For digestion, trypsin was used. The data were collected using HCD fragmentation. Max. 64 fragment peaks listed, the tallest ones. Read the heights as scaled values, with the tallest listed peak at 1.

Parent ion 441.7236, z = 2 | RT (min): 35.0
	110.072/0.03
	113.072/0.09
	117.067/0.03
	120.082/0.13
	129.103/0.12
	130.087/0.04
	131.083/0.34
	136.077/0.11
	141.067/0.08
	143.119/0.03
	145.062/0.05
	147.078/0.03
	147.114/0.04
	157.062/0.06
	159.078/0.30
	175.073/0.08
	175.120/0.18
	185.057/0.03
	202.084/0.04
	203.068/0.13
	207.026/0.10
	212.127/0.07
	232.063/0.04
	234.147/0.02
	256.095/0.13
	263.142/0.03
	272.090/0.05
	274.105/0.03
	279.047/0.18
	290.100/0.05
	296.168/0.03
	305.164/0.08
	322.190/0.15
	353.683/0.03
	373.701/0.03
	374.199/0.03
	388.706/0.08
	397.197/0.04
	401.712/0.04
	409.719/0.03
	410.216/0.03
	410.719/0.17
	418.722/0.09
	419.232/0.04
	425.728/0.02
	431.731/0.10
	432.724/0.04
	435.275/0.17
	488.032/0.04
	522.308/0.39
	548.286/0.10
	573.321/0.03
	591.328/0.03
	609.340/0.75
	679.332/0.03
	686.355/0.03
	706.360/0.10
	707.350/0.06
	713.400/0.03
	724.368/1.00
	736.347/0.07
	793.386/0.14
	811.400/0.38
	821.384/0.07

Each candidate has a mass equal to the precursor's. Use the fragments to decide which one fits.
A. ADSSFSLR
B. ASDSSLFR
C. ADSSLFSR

ASDSSLFR, listed as B. Matches (b and y ions) = 5 for A, 9 for B and 5 for C.

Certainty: 99%
Matched peaks: 724.37 -> y6, 609.34 -> y5, 522.31 -> y4, 811.40 -> y7, 131.08 -> a2, 159.08 -> b2, 175.12 -> y1, 435.28 -> y3, 322.19 -> y2, 793.39 -> y7-18, 120.08 -> imm F, 203.07 -> internal SD, 256.10 -> b3-18, 706.36 -> y6-18, 175.07 -> internal SS, 305.16 -> y2-17, 141.07 -> b2-18, 157.06 -> internal SS-18, 272.09 -> internal SDS-18, 290.10 -> internal SDS, 397.20 -> y7-18(2+), 274.11 -> b3, 591.33 -> y5-18, 296.17 -> y5-18(2+), 147.08 -> internal SS-28, 353.68 -> y6-18(2+), 185.06 -> internal SD-18